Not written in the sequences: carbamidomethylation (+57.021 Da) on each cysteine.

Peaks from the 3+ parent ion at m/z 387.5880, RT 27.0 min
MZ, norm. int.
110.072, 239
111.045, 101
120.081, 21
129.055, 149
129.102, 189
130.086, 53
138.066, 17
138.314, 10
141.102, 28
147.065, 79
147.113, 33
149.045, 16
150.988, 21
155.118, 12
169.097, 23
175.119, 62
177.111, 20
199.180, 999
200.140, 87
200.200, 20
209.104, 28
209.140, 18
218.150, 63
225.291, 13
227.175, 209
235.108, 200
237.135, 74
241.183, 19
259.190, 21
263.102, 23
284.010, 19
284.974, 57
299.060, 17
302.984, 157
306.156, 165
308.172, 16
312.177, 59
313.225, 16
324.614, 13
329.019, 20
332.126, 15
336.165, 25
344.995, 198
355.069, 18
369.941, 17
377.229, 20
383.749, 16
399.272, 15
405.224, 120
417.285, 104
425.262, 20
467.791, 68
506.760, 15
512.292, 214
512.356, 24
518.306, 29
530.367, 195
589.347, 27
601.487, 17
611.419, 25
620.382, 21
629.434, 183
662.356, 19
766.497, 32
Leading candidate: IIPAHVIAKAK
Confidence: very strong
Other possibilities: -
Chemical formula: C55H97N15O12
Mass error: -1.7 ppm
Explained intensity: 63%
Bond coverage: 7 of 10
Protein: SH3 domain-containing YSC84-like protein 1 (SH3YL1, Q96HL8)
Organism: Homo sapiens
Precursor neutral mass: 1159.742 Da
Order not shown by the fragments: P3-A4, A8-K9
Explained peaks: 110.072 immonium H | 129.102 y1-H2O | 130.086 y1-NH3 | 141.102 internal-PA-CO | 147.113 y1 | 169.097 internal-PA | 199.180 a2 | 200.140 y2-H2O | 209.104 internal-AH | 209.140 internal-HV-CO | 218.150 y2 | 227.175 b2 | 237.135 internal-HV | 306.156 internal-PAH | 308.172 internal-AHV | 313.225 internal-IAK | 383.749 y7^2+ | 399.272 y4-H2O | 405.224 internal-PAHV | 417.285 y4 | 467.791 y9^2+ | 518.306 internal-PAHVI | 530.367 y5 | 589.347 internal-PAHVIA | 629.434 y6 | 766.497 y7

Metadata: The sample material stems from Homo sapiens. The proteins were cleaved with trypsin. The fragments were produced by HCD.